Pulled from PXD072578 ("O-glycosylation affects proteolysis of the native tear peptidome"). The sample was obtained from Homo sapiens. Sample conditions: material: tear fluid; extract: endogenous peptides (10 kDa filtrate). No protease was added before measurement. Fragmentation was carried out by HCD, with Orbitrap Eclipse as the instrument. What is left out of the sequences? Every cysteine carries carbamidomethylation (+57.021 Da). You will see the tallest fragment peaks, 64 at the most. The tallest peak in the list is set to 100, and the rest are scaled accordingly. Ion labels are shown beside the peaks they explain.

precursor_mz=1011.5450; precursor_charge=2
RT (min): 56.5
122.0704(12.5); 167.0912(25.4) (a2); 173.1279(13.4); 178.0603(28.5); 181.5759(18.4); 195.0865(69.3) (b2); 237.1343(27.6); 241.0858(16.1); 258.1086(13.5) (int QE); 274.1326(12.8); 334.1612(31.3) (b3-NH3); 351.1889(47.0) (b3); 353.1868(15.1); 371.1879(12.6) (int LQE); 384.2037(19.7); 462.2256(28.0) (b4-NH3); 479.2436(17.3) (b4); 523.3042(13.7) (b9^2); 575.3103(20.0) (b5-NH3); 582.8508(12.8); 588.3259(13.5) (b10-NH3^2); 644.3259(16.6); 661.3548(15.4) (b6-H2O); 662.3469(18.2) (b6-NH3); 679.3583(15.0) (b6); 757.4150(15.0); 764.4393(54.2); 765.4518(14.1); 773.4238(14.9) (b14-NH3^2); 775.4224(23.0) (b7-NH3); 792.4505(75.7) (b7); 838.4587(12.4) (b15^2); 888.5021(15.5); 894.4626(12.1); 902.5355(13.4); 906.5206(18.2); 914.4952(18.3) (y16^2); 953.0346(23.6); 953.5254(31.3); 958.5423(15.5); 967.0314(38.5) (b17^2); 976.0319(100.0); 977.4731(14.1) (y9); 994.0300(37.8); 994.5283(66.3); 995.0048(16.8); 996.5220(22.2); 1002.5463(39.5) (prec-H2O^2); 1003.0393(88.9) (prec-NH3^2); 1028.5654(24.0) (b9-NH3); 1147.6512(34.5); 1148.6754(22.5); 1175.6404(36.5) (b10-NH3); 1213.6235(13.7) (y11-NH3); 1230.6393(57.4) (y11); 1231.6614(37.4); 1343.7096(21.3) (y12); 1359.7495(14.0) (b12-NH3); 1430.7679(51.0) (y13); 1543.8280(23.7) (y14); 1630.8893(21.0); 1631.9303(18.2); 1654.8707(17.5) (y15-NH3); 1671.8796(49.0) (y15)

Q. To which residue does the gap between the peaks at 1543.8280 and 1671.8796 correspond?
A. The two peaks differ by 128.0516; this matches glutamine (Q), residue mass 128.0586.

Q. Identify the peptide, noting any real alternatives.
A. GHRQLSLPRFPSVSLQEA - high

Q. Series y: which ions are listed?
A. y9, y11, y12, y13, y14, y15 and y16.

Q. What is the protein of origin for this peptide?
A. Proline-rich protein 4 (PRR4, Q16378), residues 98 to 115.

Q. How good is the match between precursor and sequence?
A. The mass error is -2.6 ppm, as the calculated m/z is 1011.5476.